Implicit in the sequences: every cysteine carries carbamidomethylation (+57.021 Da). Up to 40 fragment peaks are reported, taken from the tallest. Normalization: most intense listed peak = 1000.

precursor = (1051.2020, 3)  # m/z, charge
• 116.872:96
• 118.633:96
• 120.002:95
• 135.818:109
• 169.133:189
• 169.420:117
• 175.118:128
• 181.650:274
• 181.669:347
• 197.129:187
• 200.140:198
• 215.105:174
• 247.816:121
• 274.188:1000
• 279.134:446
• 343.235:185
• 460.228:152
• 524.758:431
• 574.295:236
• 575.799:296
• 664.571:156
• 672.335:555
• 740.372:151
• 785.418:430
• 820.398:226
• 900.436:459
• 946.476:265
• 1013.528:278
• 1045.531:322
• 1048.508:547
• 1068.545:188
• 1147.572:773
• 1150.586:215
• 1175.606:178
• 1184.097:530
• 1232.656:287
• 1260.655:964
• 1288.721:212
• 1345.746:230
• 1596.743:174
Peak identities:
- int PV-CO, 169.133
- y1, 175.118
- int PV, 197.129
- y4-NH3²⁺, 215.105
- y2, 274.188
- y5-H2O²⁺, 279.134
- b8²⁺, 460.228
- b9²⁺, 524.758
- b10²⁺, 574.295
- y10²⁺, 575.799
- y6, 672.335
- y7, 785.418
- b7, 820.398
- y8, 900.436
- y17²⁺, 946.476
- y9, 1013.528
- precursor-NH3³⁺, 1045.531
- b9, 1048.508
- b10, 1147.572
- y10, 1150.586
- b21²⁺, 1184.097
- b11, 1260.655
- y14, 1596.743
Peptide: RQTSFAEVEVLPVVETTDHIDIPEGDVR [90%]
Mods: none
Share of listed intensity explained: 75%
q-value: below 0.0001
Taxon: Mycobacterium tuberculosis
Measured neutral mass: 3150.584 Da
Stretches of unproven order: R1-E7, P12-V14, E15-D18, P23-D26

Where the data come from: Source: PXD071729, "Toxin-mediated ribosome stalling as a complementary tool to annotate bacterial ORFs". organism=Mycobacterium tuberculosis H37Rv. The peptides result from digestion with trypsin. Instrument for these spectra: Orbitrap Eclipse.